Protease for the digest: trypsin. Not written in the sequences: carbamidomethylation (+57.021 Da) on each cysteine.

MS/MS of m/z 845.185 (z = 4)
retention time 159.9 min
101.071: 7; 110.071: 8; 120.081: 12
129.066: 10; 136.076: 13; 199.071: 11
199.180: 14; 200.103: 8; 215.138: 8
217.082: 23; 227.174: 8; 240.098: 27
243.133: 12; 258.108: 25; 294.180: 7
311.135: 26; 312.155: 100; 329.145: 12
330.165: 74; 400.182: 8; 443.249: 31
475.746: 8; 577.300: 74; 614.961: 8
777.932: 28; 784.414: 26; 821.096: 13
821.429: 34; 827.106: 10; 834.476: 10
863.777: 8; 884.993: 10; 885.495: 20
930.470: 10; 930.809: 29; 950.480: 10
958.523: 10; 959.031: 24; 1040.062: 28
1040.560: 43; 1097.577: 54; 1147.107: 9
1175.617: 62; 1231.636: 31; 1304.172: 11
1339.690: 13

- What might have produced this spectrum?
  DTLIEQAEQGVDYFTIHAGLLLHHVPMTTK
Confidence in the match: 0.99

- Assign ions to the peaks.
  y5 (577.30); y8 (950.48); y8++ (475.75); y14++ (777.93); y15++ (834.48); y16++ (884.99); y17++ (958.52); y18++ (1040.06); y19++ (1097.58); y20++ (1147.11); y21++ (1175.62); y23++ (1304.17); y24++ (1339.69); b2 (217.08); b3 (330.17); b4 (443.25); b2-H2O (199.07); b3-H2O (312.16); internal AG (129.07); internal LI-CO (199.18); internal QA (200.10); internal TL (215.14); internal LI (227.17); internal EQ-H2O (240.10); internal IE (243.13); internal EQ (258.11); internal EQA-H2O (311.14); internal EQA (329.15); internal QGVD (400.18); immonium Q (101.07); immonium H (110.07); immonium F (120.08); immonium Y (136.08); y16++ M+1 (885.50); y18++ M+1 (1040.56)

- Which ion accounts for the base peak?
  At m/z 312.155: b3-H2O, corresponding to the first 3 residues (DTL), charge 1+ after loss of water.